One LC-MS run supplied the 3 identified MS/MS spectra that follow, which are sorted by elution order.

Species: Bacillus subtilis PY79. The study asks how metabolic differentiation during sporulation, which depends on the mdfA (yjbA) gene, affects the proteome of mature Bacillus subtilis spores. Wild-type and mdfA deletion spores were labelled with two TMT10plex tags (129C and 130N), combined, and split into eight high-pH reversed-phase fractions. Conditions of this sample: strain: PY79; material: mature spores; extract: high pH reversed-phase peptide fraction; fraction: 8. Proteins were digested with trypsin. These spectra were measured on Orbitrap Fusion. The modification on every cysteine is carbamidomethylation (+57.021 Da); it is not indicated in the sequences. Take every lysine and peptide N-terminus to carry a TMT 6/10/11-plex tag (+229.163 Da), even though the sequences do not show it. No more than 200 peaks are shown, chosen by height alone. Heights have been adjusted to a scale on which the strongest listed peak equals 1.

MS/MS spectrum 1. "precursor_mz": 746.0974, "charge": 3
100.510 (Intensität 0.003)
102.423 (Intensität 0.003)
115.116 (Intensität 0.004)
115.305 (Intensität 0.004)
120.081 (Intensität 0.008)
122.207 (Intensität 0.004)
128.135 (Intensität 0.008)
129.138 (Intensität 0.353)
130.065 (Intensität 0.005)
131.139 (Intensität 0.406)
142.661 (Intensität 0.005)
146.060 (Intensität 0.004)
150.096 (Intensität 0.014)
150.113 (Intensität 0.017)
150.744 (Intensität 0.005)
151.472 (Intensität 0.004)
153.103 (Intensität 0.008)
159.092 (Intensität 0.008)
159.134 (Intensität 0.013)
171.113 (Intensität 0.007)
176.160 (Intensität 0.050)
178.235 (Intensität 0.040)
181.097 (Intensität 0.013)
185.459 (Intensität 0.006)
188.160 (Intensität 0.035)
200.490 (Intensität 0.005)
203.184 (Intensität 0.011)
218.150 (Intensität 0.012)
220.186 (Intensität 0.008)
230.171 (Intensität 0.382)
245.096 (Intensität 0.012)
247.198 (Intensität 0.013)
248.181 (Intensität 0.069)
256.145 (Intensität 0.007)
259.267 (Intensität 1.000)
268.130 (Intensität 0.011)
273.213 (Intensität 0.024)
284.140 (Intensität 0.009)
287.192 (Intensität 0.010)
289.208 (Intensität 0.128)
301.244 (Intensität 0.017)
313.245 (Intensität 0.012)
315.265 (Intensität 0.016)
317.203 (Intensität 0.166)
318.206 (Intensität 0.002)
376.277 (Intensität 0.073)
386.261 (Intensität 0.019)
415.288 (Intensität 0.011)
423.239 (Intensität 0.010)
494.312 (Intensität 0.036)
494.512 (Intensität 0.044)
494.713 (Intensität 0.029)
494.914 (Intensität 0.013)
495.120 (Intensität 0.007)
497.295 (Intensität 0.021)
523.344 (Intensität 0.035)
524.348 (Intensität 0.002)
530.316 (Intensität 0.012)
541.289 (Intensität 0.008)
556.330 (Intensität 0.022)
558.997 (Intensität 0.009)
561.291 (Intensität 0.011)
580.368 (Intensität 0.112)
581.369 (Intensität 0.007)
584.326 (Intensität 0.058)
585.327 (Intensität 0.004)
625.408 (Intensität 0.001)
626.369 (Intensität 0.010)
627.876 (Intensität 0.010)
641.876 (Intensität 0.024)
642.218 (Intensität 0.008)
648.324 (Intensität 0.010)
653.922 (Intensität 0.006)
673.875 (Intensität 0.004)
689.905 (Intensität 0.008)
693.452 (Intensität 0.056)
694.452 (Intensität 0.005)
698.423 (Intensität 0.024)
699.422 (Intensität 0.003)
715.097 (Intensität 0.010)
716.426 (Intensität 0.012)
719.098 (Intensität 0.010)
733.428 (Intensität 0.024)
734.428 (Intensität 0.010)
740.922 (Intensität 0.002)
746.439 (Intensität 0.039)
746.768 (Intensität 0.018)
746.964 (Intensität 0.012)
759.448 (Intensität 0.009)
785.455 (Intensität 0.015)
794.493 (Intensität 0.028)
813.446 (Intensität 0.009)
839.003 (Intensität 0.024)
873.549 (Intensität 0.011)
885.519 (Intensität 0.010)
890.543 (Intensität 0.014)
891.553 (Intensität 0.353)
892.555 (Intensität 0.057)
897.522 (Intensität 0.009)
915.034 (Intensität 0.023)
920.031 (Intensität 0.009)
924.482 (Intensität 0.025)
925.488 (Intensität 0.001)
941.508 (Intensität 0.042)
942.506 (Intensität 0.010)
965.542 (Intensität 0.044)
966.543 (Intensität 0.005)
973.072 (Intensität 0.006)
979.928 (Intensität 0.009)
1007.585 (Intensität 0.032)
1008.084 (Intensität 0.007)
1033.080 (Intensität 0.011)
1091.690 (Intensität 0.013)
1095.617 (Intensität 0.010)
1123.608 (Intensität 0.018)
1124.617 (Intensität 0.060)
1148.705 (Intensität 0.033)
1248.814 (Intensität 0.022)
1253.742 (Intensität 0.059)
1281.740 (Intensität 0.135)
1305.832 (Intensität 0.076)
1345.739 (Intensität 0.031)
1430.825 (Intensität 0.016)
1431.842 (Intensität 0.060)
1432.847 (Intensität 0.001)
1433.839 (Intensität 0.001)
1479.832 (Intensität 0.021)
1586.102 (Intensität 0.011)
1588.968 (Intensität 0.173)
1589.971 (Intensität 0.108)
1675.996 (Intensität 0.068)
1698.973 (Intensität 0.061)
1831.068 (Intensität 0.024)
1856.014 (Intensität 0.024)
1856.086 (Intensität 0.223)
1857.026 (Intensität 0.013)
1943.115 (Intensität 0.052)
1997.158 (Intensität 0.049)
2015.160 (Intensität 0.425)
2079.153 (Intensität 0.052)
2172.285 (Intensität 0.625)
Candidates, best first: {"SPM(+15.99)SPWGKPTLGFK": "high"}
PTMs: oxidation on M3; Molecular formula: C96[13C]12H169N20[15N]3O25S; Monoisotopic mass: 2235.2694 Da; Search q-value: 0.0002; Neutral mass: 2235.270 Da; Order taken from the database: P2-M3, P5-W6
Peak annotations: immonium F (120.081); reporter ion (128.135); reporter ion (129.138); reporter ion (131.139); immonium W (159.092); tag ion (230.171); a1 (289.208); b1 (317.203); b1 isotope (318.206); y1 (376.277); a2 (386.261); b3-CH4SO (497.295); y2 (523.344); y2 isotope (524.348); b3 (561.291); y3 (580.368); y3 isotope (581.369); b4-CH4SO (584.326); b4-CH4SO isotope (585.327); b4 (648.324); y4 (693.452); y4 isotope (694.452); int(PWGK) (698.423); int(PWGK) isotope (699.422); y5 (794.493); y6-H2O (873.549); y6 (891.553); y6 isotope (892.555); b7-CH4SO (924.482); b7-CH4SO isotope (925.488); y7 (1248.814); b8-CH4SO (1281.740); y8 (1305.832); b8 (1345.739); b10-CH4SO (1479.832); y10 (1588.968); y10 isotope (1589.971); y11 (1675.996); y13-CH4SO (1856.086)

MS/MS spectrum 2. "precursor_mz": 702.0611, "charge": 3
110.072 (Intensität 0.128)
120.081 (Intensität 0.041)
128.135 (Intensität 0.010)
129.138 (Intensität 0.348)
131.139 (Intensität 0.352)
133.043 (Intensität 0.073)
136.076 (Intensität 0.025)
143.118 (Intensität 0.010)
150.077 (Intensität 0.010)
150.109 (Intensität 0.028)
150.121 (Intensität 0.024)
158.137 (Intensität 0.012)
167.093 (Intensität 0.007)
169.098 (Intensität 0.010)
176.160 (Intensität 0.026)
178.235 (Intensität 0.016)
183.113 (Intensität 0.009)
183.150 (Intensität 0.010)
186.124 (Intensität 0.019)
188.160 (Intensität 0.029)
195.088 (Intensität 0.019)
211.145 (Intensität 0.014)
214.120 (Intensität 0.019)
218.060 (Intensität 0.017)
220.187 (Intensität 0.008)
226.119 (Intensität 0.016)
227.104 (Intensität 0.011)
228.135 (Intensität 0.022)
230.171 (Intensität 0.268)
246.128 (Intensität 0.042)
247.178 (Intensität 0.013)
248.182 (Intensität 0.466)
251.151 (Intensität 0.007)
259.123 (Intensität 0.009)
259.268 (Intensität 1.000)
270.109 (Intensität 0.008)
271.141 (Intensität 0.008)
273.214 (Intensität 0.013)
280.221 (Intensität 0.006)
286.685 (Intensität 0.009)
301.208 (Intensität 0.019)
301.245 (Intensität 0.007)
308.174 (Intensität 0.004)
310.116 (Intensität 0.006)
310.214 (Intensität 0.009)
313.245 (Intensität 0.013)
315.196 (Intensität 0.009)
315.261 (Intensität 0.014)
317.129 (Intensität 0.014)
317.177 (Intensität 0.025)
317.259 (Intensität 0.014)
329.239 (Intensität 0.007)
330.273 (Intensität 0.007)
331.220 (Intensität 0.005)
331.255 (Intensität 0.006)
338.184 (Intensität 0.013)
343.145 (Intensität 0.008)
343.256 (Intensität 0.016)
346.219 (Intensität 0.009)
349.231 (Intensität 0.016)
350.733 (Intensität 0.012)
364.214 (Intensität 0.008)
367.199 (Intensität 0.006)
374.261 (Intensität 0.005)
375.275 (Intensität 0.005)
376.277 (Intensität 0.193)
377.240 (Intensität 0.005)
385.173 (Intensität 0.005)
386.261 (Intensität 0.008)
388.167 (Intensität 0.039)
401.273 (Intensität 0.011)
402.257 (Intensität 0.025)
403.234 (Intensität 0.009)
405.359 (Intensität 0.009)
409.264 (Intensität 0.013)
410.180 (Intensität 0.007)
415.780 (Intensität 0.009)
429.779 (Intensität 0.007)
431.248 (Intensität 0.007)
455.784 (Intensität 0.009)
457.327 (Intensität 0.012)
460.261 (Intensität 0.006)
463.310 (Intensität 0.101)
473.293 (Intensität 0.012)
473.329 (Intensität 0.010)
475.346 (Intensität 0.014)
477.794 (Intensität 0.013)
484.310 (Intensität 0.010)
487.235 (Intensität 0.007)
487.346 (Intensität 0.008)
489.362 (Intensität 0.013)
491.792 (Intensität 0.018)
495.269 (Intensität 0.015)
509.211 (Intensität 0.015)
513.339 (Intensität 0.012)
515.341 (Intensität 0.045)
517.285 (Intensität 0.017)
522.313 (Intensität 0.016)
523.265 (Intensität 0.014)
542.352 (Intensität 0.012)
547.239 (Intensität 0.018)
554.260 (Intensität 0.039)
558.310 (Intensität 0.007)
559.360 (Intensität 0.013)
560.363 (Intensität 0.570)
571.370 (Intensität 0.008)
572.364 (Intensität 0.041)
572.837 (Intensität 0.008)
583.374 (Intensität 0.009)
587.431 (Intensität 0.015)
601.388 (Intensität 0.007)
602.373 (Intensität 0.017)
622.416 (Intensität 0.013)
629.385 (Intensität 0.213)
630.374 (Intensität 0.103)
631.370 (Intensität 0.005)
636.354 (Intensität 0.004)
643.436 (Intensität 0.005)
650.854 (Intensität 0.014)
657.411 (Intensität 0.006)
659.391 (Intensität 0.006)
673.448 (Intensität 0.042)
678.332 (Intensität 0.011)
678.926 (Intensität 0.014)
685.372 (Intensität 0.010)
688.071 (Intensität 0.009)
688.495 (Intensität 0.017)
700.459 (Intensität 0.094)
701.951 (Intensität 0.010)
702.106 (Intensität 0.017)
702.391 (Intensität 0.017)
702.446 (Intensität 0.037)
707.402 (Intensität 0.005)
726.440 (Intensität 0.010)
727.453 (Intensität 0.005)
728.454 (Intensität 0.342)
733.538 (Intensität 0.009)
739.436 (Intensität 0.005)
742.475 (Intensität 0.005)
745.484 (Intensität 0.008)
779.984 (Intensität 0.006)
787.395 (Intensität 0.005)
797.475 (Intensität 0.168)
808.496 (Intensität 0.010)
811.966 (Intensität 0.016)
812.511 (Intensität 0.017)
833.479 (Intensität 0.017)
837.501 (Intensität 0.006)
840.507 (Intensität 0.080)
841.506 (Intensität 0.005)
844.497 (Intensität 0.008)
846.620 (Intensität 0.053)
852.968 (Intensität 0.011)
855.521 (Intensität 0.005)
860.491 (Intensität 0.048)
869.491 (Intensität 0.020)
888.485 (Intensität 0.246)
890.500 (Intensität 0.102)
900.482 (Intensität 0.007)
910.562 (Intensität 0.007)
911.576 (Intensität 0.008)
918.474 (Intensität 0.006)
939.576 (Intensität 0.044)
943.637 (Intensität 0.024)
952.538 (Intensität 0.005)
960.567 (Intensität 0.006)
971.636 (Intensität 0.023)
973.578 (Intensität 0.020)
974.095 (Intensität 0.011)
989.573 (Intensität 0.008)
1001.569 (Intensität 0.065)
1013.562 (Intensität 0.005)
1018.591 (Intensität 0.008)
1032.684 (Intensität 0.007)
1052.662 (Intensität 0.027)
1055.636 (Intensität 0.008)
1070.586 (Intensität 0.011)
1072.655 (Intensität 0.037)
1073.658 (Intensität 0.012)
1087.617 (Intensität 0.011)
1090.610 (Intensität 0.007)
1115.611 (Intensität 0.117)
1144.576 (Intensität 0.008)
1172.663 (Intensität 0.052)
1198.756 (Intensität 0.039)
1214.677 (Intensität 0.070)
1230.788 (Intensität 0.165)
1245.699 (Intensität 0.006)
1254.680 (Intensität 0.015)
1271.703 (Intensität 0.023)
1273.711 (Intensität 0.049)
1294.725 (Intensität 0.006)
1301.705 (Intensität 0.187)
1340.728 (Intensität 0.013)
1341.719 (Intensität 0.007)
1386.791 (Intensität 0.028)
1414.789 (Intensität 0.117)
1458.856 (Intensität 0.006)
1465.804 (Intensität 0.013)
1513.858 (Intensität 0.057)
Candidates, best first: {"ATLGGVCLNVGCIPSK": "high"}
PTMs: only the fixed ones; Molecular formula: C85[13C]8H160N22[15N]2O26S2; Monoisotopic mass: 2103.1586 Da; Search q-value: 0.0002; Neutral mass: 2103.161 Da; Order taken from the database: none
Peak annotations: reporter ion (128.135); reporter ion (129.138); reporter ion (131.139); immonium C(cam) (133.043); int(GGV) (214.120); int(LGG) (228.135); tag ion (230.171); int(NVG) (271.141); a1 (273.214); b1 (301.208); int(GVC) (317.129); a2 (374.261); y1 (376.277); int(CLN) (388.167); b2 (402.257); y2 (463.310); int(VCLN) (487.235); a3 (487.346); b3 (515.341); y3-H2O (542.352); y3 (560.363); b4 (572.364); a5 (601.388); b5 (629.385); y4 (673.448); a6 (700.459); b6 (728.454); y5 (833.479); a7 (860.491); b7 (888.485); y6 (890.500); a8 (973.578); y7 (989.573); b8 (1001.569); a9 (1087.617); b9 (1115.611); b10 (1214.677); b11-NH3 (1254.680); b11 (1271.703)

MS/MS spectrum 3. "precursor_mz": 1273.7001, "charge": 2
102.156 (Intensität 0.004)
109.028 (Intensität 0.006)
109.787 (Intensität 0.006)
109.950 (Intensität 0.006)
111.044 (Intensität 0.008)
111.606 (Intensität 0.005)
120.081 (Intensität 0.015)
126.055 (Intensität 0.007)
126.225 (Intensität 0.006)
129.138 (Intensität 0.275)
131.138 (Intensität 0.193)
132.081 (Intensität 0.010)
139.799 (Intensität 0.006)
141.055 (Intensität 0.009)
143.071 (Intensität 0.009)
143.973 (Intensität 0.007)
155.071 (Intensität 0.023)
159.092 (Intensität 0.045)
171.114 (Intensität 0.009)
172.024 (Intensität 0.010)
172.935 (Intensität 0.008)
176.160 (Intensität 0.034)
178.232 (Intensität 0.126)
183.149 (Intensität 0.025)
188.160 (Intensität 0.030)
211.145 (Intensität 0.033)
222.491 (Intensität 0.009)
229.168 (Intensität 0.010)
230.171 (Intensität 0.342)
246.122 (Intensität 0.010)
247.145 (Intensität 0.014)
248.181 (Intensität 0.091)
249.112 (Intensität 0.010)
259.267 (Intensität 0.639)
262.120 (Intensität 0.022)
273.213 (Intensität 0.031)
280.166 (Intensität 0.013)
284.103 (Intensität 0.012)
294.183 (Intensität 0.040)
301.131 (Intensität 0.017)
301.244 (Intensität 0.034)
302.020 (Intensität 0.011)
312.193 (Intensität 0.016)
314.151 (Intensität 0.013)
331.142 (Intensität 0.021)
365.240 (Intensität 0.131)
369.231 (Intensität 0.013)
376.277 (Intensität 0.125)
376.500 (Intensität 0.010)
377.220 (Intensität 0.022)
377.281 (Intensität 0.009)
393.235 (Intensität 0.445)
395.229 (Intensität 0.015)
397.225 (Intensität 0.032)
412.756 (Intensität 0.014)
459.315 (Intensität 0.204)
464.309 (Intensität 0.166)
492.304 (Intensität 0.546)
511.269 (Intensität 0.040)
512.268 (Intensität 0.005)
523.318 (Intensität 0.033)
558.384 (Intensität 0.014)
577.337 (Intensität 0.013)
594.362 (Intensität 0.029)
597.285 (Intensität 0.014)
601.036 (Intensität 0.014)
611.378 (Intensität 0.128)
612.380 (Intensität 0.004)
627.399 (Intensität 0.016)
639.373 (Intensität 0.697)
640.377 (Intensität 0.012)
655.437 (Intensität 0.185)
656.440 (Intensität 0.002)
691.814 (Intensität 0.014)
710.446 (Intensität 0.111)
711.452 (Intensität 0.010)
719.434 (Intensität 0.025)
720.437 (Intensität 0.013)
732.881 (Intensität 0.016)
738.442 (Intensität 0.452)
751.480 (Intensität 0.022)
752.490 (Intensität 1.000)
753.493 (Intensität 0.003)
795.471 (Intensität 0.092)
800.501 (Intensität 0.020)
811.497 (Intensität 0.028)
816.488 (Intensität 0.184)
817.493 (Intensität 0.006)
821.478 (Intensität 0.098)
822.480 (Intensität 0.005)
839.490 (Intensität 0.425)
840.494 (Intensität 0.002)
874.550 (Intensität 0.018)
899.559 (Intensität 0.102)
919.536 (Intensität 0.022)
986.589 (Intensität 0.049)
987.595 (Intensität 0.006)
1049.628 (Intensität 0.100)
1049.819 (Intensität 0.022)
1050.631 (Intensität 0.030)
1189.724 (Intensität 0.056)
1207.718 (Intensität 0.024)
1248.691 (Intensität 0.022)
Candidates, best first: {"YVFVTPLWNFSFPPVM(+15.99)K": "high"}
PTMs: oxidation on M16; Molecular formula: C121[13C]8H186N22[15N]2O27S; Monoisotopic mass: 2545.3849 Da; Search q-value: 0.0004; Neutral mass: 2545.386 Da; Order taken from the database: P6-L7, W8-F12, P14-V15
Peak annotations: immonium F (120.081); reporter ion (129.138); reporter ion (131.138); immonium W (159.092); int(PL-CO) (183.149); int(PL) (211.145); tag ion (230.171); int(VF) (247.145); int(NF) (262.120); int(PPV) (294.183); int(WN) (301.131); int(TPL) (312.193); a1 (365.240); y1 (376.277); y1 isotope (377.281); b1 (393.235); int(PLW) (397.225); y2-CH4SO (459.315); a2 (464.309); b2 (492.304); int(PLWN) (511.269); int(PLWN) isotope (512.268); y2 (523.318); y3-CH4SO (558.384); a3 (611.378); a3 isotope (612.380); b3 (639.373); b3 isotope (640.377); y4-CH4SO (655.437); y4-CH4SO isotope (656.440); a4 (710.446); a4 isotope (711.452); y4 (719.434); y4 isotope (720.437); b4 (738.442); y5-CH4SO (752.490); y5-CH4SO isotope (753.493); a5 (811.497); y5 (816.488); y5 isotope (817.493); b5-H2O (821.478); b5-H2O isotope (822.480); b5 (839.490); b5 isotope (840.494); y6-CH4SO (899.559); y7-CH4SO (986.589); y7-CH4SO isotope (987.595); b7 (1049.628); b7 isotope (1050.631)